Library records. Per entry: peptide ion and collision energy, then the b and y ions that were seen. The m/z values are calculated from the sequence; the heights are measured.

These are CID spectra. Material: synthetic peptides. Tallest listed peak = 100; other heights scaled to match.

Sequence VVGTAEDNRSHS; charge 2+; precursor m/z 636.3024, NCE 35
199.144 3 b2
243.109 3 y2
330.141 3 y3
357.213 3 b4
458.199 8 y8^2+
486.242 2 y4
508.723 13 y9^2+
537.234 100 y10^2+
557.293 15 b6
583.781 92 b11^2+
586.768 15 y11^2+
600.285 24 y5
672.320 8 b7
715.312 15 y6
844.354 22 y7
915.391 24 y8
942.464 8 b9
1016.439 3 y9
1029.496 16 b10
1073.461 32 y10

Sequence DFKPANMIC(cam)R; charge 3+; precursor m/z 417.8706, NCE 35
168.078 1 y2^2+
175.119 14 y1
224.620 10 y3^2+
244.629 3 b4^2+
263.103 22 b2
280.147 2 b5^2+
290.141 16 y4^2+
335.150 96 y2
337.169 22 b6^2+
347.162 10 y5^2+
391.198 7 b3
402.689 55 b7^2+
431.207 8 y7^2+
448.234 80 y3
459.231 25 b8^2+
488.250 9 b4
495.255 100 y8^2+
539.246 3 b9^2+
559.287 11 b5
568.789 25 y9^2+
579.274 27 y4
673.330 38 b6
804.371 18 b7

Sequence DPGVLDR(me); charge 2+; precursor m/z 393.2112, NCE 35
189.135 3 y1
213.087 11 b2
270.108 12 b3
287.171 2 y5^2+
304.162 10 y2
335.698 20 y6^2+
369.177 52 b4
417.246 100 y3
482.261 7 b5
516.314 9 y4
573.336 27 y5
597.288 2 b6

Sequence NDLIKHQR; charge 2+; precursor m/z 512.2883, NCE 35
175.119 9 y1
230.077 15 b2
284.669 5 y4^2+
303.178 18 y2
341.211 3 y5^2+
343.161 82 b3
361.203 6 b6^2+
397.753 69 y6^2+
425.233 8 b7^2+
440.236 100 y3
455.267 19 y7^2+
456.245 30 b4
568.331 90 y4
584.340 4 b5
681.415 47 y5
721.399 5 b6
794.500 9 y6
849.458 8 b7

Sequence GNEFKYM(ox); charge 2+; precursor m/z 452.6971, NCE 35
166.053 6 y1
172.072 30 b2
301.114 34 b3
329.117 25 y2
367.165 8 y5^2+
424.186 5 y6^2+
457.212 30 y3
576.278 3 b5
604.280 100 y4
733.323 54 y5
739.341 4 b6

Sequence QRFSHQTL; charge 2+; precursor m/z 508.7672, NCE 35
233.150 10 y2
285.167 4 b2
328.667 5 b5^2+
361.208 8 y3
392.696 100 b6^2+
432.235 2 b3
443.220 76 b7^2+
498.267 4 y4
519.267 5 b4
585.299 1 y5
656.326 45 b5
732.367 4 y6
784.385 15 b6

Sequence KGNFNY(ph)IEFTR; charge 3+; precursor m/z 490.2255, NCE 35
175.119 10 y1
186.124 1 b2
212.121 2 y3^2+
276.167 17 y2
276.642 7 y4^2+
281.143 1 b5^2+
300.167 2 b3
333.184 10 y5^2+
402.657 55 b6^2+
423.235 62 y3
447.235 7 b4
454.699 48 y6^2+
459.199 49 b7^2+
511.721 2 y7^2+
523.721 65 b8^2+
552.278 100 y4
561.278 3 b5
585.255 3 y8^2+
597.255 5 b9^2+
642.276 2 y9^2+
647.779 6 b10^2+
665.362 10 y5
670.787 6 y10^2+
804.308 64 b6
917.392 12 b7
1046.434 2 b8

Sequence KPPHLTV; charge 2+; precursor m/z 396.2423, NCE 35
118.086 3 y1
219.134 31 y2
226.155 9 b2
235.142 3 y4^2+
287.179 9 b5^2+
323.208 3 b3
332.218 10 y3
337.703 100 b6^2+
460.267 17 b4
469.277 5 y4
566.330 16 y5
573.351 31 b5
663.382 34 y6
674.398 16 b6

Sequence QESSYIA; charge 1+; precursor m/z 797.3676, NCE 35
258.108 5 b2
345.140 6 b3
432.173 4 b4
540.266 6 y5
595.236 44 b5
708.320 100 b6